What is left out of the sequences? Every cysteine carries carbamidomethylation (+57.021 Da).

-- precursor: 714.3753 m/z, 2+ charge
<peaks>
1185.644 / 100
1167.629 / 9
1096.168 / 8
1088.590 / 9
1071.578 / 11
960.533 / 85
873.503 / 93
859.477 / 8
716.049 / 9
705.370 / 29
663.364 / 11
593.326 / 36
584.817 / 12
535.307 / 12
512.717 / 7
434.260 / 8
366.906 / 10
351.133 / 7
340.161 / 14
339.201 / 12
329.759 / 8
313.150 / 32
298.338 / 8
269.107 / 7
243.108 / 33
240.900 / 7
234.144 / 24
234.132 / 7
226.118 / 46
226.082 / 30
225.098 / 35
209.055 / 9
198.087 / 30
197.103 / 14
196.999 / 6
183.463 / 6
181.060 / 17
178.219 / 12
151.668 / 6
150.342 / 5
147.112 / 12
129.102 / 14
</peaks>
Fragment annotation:
129.102: y1-H2O
147.112: y1
225.098: b2-H2O
226.082: b2-NH3
226.118: PQ internal
234.144: y2
243.108: b2
313.150: PQS internal
339.201: PIQ internal
340.161: b3
434.260: y4
535.307: y5
584.817: y11-NH3^2
593.326: y11^2
663.364: y6
705.370: prec-H2O^2
873.503: y8
960.533: y9
1088.590: y10
1167.629: y11-H2O
1185.644: y11
Shortlist:
- QNPQSPIQTSLSK (prob. 99%)
Mods: none
Monoisotopic mass: 1426.7416 Da
Precursor error: -3.9 ppm
Intensity explained: 77%
Cleavages seen: 9 of 12
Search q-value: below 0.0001
Species: Flavobacterium johnsoniae
Stretches of unproven order: Q1-N2, P6-I7, S10-L11

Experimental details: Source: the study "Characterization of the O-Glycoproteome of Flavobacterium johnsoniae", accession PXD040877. Taxon: Flavobacterium johnsoniae UW101. The sample: strain: UW101; extract: SDS-PAGE gel bands, trypsin digest. Proteins were proteolysed with trypsin. Acquired on Orbitrap Fusion Lumos.